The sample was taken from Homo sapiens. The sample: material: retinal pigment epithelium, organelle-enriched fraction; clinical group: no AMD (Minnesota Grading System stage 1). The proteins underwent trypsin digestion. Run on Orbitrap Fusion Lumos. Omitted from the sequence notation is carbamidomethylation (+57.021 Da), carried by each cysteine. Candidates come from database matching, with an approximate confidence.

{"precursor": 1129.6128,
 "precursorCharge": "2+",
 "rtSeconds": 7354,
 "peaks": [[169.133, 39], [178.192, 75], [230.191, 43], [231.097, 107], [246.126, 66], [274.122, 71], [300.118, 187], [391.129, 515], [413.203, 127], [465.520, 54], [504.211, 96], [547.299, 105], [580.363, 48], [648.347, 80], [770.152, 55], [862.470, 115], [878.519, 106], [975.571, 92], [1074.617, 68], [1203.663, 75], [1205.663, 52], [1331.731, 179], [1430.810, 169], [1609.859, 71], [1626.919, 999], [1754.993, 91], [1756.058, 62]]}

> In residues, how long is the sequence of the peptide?
Length: 19 residues.

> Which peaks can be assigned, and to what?
547.299 (y4), 648.347 (y5), 862.470 (y7), 975.571 (y8), 1074.617 (y9), 1203.663 (y10), 1331.731 (y11), 1430.810 (y12), 1626.919 (y14), 1754.993 (y15), 231.097 (b2), 391.129 (b3), 504.211 (b4), 246.126 (int. CI-28), 274.122 (int. CI)

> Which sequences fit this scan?
TECIKPVVQEVLTITPFQR
Certainty: 99%